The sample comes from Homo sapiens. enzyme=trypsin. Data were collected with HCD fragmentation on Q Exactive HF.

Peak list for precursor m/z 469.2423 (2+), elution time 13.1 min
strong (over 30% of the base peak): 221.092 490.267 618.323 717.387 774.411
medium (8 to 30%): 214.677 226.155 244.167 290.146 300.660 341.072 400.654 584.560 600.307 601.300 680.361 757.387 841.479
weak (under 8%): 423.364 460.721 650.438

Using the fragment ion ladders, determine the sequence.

At charge 2+, a precursor m/z of 469.2423 gives a neutral mass of 936.470 Da.

y ladder from the C-terminus, baseline water + proton = 19.018:
y2 290.146: +271.128 = a gap that fits D + R (order open)
y(n) 490.267: +200.121 = a gap that fits L/I + S, or T + V (order open)
y(n) 618.323: +128.056 = Q
y(n) 717.387: +99.064 = V
y(n) 774.411: +57.024 = G
Mass difference, last y ion to MH+: 163.07 = Y

Putting the steps together: YGVQ<gap 200.121><gap 271.128>. This is not a full sequence.

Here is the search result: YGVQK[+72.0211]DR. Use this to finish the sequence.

200.121 Da is K[+72.0211], whose residues add up to 200.116.
271.128 Da is DR, whose residues add up to 271.128.
Total: 936.466 Da calculated, 936.470 Da from the precursor.

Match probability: 90%
Ions assigned:
| m/z | ion |
|---|---|
| 221.092 | b2 |
| 290.146 | y2 |
| 300.660 | y4-H2O++ |
| 460.721 | precursor-NH3++ |
| 490.267 | y3 |
| 600.307 | y4-H2O |
| 601.300 | y4-NH3 |
| 618.323 | y4 |
| 717.387 | y5 |
| 757.387 | y6-NH3 |
| 774.411 | y6 |